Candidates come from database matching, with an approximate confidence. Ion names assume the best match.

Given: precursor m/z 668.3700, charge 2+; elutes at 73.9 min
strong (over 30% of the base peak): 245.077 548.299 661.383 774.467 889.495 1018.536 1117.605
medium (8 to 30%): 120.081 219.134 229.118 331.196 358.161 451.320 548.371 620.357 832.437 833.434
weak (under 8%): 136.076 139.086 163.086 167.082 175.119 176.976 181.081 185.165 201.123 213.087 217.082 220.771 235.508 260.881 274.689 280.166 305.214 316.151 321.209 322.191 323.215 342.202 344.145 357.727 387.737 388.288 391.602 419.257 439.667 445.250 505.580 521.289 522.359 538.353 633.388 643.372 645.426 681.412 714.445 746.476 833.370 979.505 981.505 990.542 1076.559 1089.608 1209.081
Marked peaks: {"219.134": "y2", "419.257": "b1", "548.299": "b2", "661.383": "b3", "774.467": "b4", "889.495": "b5", "1018.536": "b6", "1117.605": "b7", "201.123": "y2-H2O", "643.372": "b3-H2O", "633.388": "a3", "746.476": "a4", "990.542": "a6", "1089.608": "a7", "217.082": "internal DE-CO", "229.118": "internal LD", "245.077": "internal DE", "342.202": "internal ILD", "344.145": "internal DEV", "358.161": "internal LDE", "305.214": "tag ion"}
Best candidate: [TMTpro]-NEILDEVIS
Confidence in the match: 0.99
PTMs: a TMTpro tag on the N-terminus
Calculated mass: 1334.7254 Da
Share of listed intensity explained: 70%
Backbone bonds with an ion: 7 of 8
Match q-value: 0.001
Neutral mass: 1334.725 Da
Peptide ends: one end was not made by the enzyme

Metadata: The material is from Mus musculus. Experimental condition: extract: streptavidin-enriched biotinylated proteins; fraction: fraction 1. Proteolysis was carried out with trypsin. Fragmentation was carried out by HCD.